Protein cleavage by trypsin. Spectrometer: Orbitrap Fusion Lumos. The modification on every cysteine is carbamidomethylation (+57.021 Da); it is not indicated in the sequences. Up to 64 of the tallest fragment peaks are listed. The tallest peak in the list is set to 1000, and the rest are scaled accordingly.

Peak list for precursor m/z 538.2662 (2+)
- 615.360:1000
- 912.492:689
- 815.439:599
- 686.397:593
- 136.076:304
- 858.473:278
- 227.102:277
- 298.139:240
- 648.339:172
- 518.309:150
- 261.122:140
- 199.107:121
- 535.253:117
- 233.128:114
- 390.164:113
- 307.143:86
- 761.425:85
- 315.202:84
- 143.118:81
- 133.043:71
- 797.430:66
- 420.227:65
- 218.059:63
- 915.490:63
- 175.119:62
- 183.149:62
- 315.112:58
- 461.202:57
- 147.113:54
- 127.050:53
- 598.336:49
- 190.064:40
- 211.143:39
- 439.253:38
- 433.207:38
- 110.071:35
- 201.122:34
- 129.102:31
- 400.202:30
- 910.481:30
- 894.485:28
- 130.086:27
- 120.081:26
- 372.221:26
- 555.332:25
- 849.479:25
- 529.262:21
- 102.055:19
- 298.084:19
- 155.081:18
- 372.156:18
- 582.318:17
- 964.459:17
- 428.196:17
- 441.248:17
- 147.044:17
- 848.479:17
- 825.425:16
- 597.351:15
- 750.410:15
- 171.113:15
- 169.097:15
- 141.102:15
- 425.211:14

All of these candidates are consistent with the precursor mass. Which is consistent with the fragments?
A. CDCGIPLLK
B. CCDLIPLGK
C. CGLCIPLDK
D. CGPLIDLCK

It is D, CGPLIDLCK. Tally of matched b and y ions: 2 for A, 2 for B, 4 for C and 11 for D.

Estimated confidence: 98%
Identified fragments: 129.102 y1-H2O, 130.086 y1-NH3, 133.043 a1, 147.113 y1, 190.064 a2, 218.059 b2, 307.143 y2, 315.112 b3, 400.202 a4, 420.227 y3, 428.196 b4, 529.262 p-H2O(2+), 535.253 y4, 648.339 y5, 761.425 y6, 858.473 y7, 915.490 y8